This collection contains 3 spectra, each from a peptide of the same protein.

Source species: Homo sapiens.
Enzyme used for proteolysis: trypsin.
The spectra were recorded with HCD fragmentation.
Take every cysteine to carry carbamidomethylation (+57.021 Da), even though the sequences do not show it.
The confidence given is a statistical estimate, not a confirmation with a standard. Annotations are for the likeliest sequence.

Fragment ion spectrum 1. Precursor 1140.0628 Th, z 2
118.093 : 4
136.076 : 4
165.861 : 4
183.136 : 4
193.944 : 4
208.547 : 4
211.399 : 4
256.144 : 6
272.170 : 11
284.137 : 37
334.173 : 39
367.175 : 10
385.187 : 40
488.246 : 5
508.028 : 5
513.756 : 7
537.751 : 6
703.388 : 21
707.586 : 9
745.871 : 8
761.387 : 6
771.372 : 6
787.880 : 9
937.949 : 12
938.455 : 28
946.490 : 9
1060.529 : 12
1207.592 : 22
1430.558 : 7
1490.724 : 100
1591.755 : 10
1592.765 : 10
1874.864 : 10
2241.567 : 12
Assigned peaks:
  136.076 imm. Y
  256.144 int. PW-28
  272.170 y2
  284.137 int. PW
  334.173 b3
  367.175 int. PWT-18
  385.187 int. PWT
  703.388 y6
  745.871 y12(2+)
  771.372 b7-18
  787.880 y13-17(2+)
  937.949 y15(2+)
  946.490 y8
  1060.529 y9
  1207.592 y10
  1490.724 y12
  1591.755 y13
  1592.765 y13 13C
First choice: IYGAPWTPWFNGWGFNLPR
Estimated probability: 99%

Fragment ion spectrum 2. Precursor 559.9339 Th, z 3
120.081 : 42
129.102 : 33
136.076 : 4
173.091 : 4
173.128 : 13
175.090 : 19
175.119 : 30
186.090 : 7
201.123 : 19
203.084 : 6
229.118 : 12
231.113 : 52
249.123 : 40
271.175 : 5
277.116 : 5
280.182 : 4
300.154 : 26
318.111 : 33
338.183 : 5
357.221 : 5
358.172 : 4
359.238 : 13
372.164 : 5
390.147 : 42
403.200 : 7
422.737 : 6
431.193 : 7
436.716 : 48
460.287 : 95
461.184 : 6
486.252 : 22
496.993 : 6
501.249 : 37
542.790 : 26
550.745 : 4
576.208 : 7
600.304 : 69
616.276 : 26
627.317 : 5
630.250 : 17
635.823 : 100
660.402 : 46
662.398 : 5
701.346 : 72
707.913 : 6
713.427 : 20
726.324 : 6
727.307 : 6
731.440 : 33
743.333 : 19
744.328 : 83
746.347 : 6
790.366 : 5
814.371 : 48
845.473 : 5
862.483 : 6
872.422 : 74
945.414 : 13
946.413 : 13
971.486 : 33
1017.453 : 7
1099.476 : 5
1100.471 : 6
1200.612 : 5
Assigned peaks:
  120.081 imm. F
  136.076 imm. Y
  175.090 int. MA-28
  175.119 y1
  201.123 int. DL-28
  203.084 int. MA
  229.118 int. DL
  249.123 a2
  277.116 b2
  300.154 int. ADL
  318.111 int. MAD
  338.183 y2
  390.147 b3-18
  431.193 int. MADL
  436.716 y6(2+)
  461.184 b4-18
  486.252 y7(2+)
  501.249 y3
  542.790 y8(2+)
  576.208 b5-18
  600.304 y9(2+)
  616.276 y4
  627.317 y10-17(2+)
  635.823 y10(2+)
  701.346 y11(2+)
  726.324 y5-18
  727.307 y5-17
  743.333 b12-18(2+)
  744.328 y5
  872.422 y6
  971.486 y7
First choice: EFMADLVKQDYYR
Estimated probability: 99%

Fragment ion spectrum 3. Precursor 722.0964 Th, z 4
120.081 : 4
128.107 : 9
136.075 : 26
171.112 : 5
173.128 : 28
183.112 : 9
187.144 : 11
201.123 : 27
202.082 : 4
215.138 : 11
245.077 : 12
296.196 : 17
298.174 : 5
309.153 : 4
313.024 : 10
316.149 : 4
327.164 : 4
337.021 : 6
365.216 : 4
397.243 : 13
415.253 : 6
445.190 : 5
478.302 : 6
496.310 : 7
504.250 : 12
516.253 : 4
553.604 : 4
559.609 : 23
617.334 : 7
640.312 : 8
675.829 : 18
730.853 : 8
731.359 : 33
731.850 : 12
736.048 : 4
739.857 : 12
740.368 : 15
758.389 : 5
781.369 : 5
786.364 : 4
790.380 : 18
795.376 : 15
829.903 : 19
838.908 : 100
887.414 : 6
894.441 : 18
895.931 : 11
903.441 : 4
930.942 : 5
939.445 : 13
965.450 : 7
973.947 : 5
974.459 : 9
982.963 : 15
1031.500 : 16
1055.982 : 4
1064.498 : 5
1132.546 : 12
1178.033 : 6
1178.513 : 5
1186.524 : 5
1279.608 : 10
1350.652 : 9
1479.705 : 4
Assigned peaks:
  120.081 imm. F
  136.075 imm. Y
  173.128 a2
  183.112 b2-18
  187.144 int. TI-28
  201.123 b2
  202.082 int. SN
  215.138 int. TI
  245.077 int. DE
  296.196 b3-18
  309.153 int. PTQ-18
  316.149 int. TVD
  327.164 int. PTQ
  397.243 b4-18
  415.253 b4
  445.190 int. TVDE
  496.310 b5-18
  504.250 y4
  516.253 y8(2+)
  559.609 y14(3+)
  617.334 y5
  640.312 y10(2+)
  675.829 y11(2+)
  730.853 y12-18(2+)
  739.857 y12(2+)
  758.389 b7
  781.369 y13-18(2+)
  790.380 y13(2+)
  829.903 y14-18(2+)
  838.908 y14(2+)
  887.414 y15-17(2+)
  894.441 y7
  895.931 y15(2+)
  903.441 b8-18
  930.942 y16-17(2+)
  939.445 y16(2+)
  973.947 y17-18(2+)
  974.459 y17-17(2+)
  982.963 y17(2+)
  1031.500 y8
  1055.982 y18-17(2+)
  1064.498 y18(2+)
  1132.546 y9
  1186.524 y20(2+)
  1279.608 y10
  1350.652 y11
First choice: VTITVDEYSSNPTQAFTHYNINQSR
Estimated probability: 99%

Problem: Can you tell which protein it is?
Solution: Metallophosphoesterase MPPED2 (MPPED2, Q15777).

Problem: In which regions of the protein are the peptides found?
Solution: VTITVDEYSSNPTQAFTHYNINQSR (11-35), EFMADLVKQDYYR (125-137), IYGAPWTPWFNGWGFNLPR (174-192).

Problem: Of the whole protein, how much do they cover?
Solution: The peptides include 57 of the 294 residues of the protein (19%).